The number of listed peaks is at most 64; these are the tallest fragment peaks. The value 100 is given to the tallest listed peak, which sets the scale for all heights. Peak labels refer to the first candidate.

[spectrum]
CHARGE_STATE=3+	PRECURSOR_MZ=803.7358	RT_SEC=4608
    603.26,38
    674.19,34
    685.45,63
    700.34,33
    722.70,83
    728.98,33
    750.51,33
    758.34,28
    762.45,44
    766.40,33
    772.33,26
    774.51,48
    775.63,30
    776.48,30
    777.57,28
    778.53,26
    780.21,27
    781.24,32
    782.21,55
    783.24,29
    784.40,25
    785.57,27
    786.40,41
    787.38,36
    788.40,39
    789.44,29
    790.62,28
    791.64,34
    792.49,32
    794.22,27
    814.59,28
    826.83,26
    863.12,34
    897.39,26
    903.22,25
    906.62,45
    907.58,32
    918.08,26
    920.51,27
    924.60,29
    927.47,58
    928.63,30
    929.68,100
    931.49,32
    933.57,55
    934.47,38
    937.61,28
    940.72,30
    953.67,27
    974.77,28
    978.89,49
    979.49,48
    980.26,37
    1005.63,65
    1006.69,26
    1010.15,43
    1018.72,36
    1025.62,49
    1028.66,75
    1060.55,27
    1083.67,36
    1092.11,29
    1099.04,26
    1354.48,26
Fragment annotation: 722.70 y19 3+ | 685.45 y7 | 927.47 y9 | 906.62 y16 2+ | 1018.72 y18 2+ | 863.12 b14 2+ | 931.49 b8 | 928.63 y9 13C | 1060.55 b9 | 1354.48 b11
Proposed peptide: LMESHGFEEYMKELGVGLALR - 0.99
Modifications: none
Matched intensity: 18%
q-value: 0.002
Protein match: Fatty acid-binding protein 5 (Fabp5, Q05816)
Residues: 13-33
Order not fixed by the main ion series: L1-M2, S4-H5, G6-E8, Y10-M11, E13-L14, G15-R21

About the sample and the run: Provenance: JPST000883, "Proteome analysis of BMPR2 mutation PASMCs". The sample was sourced from Mus musculus. Conditions of this sample: material: pulmonary artery smooth muscle cells; treatment: hypoxia. Proteins were digested with trypsin. Analysis was carried out on Orbitrap Fusion ETD. Fragments were measured at unit resolution, so match them within 0.5 m/z.